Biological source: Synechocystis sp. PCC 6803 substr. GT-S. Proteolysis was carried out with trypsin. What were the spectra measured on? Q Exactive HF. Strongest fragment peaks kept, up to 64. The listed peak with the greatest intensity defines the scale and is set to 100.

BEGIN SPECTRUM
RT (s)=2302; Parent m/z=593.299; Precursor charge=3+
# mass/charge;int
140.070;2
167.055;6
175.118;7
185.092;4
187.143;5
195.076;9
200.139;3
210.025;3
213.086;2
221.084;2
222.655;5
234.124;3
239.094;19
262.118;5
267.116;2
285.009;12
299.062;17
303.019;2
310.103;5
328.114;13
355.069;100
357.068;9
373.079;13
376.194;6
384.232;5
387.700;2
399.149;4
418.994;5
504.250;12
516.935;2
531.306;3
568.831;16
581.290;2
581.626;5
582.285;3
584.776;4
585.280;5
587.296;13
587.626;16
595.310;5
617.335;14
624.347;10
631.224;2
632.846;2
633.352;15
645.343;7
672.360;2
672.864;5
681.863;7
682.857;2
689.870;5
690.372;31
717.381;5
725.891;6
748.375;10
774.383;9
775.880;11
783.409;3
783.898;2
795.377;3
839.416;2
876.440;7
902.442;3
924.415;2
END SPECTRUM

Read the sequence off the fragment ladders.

Precursor m/z 593.299, charge 3+, neutral mass 1776.875 Da.

y ladder (C-terminus first), start = water + proton (19.018):
y1 175.118: +156.100 = R
y3 376.194: +201.076 = a mass that would fit N + S
y4 504.250: +128.056 = Q
y5 617.335: +113.085 = L/I
y6 748.375: +131.040 = M
y7 876.440: +128.065 = Q
End of the y ladder to MH+: 901.44 = a gap of unknown composition

The b-ion series, read from the N-terminus, with a start of 1.007 (one proton):
b 384.232: +383.225 = a gap of unknown composition
b 531.306: +147.074 = F
b 645.343: +114.037 = N
b 774.383: +129.040 = E
b 902.442: +128.059 = Q

Reading, N- to C-terminus: [383.225 Da]FNEQQMLQ[201.076 Da]R (unresolved stretches are given as masses). Mass does not tell L from I, so L stands for either.

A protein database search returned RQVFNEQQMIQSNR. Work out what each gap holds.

- RQV: calculated 383.228, observed 383.225
- SN: calculated 201.075, observed 201.076
The whole peptide comes to 1776.869 Da, against 1776.875 measured.

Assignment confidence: 0.99
Assignments: y1 (175.12); y3 (376.19); b3 (384.23); b6(2+) (387.70); y4 (504.25); b4 (531.31); precursor-H2O(3+) (587.30); precursor-NH3(3+) (587.63); y5 (617.34); b5 (645.34); y6 (748.38); b6 (774.38); y7 (876.44); b7 (902.44)